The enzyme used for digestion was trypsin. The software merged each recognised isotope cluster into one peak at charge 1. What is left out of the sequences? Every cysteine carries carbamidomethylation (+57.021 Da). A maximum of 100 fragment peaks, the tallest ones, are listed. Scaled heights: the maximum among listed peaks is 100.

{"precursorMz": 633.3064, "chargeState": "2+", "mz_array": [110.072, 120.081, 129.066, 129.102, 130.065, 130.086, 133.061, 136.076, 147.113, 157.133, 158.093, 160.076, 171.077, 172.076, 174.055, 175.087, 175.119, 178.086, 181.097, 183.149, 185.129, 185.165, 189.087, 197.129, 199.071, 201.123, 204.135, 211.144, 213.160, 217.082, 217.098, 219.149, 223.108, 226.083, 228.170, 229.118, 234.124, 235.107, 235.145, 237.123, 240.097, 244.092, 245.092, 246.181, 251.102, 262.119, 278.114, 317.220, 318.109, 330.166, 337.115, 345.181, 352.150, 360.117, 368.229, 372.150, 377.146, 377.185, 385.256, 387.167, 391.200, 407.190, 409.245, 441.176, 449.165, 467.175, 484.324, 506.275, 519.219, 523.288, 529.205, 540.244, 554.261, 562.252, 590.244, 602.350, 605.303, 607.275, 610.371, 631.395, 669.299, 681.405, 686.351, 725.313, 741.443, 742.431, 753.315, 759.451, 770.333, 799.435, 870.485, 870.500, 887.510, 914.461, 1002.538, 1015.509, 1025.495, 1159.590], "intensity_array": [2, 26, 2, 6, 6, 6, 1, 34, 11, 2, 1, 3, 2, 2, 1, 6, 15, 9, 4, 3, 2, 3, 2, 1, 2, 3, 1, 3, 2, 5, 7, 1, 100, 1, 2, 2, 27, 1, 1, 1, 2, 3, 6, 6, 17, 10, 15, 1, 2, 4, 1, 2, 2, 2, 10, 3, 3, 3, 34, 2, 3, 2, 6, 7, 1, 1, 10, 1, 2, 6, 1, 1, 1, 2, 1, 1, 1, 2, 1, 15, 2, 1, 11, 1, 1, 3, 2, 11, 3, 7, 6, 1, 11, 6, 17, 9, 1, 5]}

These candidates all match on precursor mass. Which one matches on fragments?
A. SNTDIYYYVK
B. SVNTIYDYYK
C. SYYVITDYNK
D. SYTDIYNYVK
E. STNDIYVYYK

D fits best. Matches among the b and y ions: 3 for A, 1 for B, 3 for C, 11 for D and 2 for E.

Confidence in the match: 99%
Annotated peaks: 129.102 y(1)-H2O, 130.086 y(1)-NH3, 136.076 Y immonium, 147.113 y(1), 223.108 a(2), 228.170 y(2)-H2O, 246.181 y(2), 251.102 b(2), 330.166 int. TDI, 352.150 b(3), 377.185 int. NYV, 391.200 int. IYN, 409.245 y(3), 441.176 int. YNY, 449.165 b(4)-H2O, 467.175 b(4), 523.288 y(4), 540.244 int. YNYV, 554.261 int. IYNY, 562.252 b(5)-H2O, 686.351 y(5), 725.313 b(6)-H2O, 799.435 y(6), 914.461 y(7), 1015.509 y(8)